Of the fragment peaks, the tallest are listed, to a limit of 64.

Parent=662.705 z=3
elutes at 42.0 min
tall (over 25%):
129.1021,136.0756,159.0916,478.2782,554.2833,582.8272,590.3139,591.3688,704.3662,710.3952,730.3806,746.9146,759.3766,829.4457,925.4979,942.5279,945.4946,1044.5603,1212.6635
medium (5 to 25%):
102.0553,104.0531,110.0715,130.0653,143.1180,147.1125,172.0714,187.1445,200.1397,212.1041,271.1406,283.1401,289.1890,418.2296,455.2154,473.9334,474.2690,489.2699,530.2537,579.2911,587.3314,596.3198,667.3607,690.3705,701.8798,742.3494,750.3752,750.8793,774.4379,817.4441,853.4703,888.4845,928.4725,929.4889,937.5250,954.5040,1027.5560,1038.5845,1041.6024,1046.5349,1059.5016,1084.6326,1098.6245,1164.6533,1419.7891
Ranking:
* KFPELDVIVGNIATAEAAK, probability 99%
Chemical formula: C90H148N22O28 | Calculated monoisotopic mass: 1985.0833 Da | Intensity explained: 47% | Protein: Inosine-5'-monophosphate dehydrogenase (guaB, F0RFY9) | Protein positions: 270-288 | Taxon: Cellulophaga lytica | Measured neutral mass: 1985.093 Da
What each peak is: 829.4457 = b(7), 945.4946 = y(10), 942.5279 = b(8), 590.3139 = y(6), 129.1021 = y(1)-18, 730.3806 = b(6), 1212.6635 = b(11), 925.4979 = b(8)-17, 1044.5603 = y(11), 554.2833 = int. PELDV, 147.1125 = y(1), 774.4379 = y(8), 888.4845 = y(9), 928.4725 = y(10)-17, 690.3705 = b(13)-17^2+, 289.1890 = y(3), 489.2699 = y(5), 1041.6024 = b(9), 929.4889 = y(18)^2+, 455.2154 = int. PELD, 1098.6245 = b(10), 102.0553 = immonium E, 418.2296 = y(4), 200.1397 = y(2)-18, 271.1406 = int. VGN, 1027.5560 = y(11)-17

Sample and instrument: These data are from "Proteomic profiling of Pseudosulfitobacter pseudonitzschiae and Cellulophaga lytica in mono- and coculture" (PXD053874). Organisms in this study: Cellulophaga lytica and Pseudosulfitobacter pseudonitzschiae. Proteins were subjected to digestion with trypsin. Fragmentation by HCD; spectra measured on Orbitrap Exploris 480.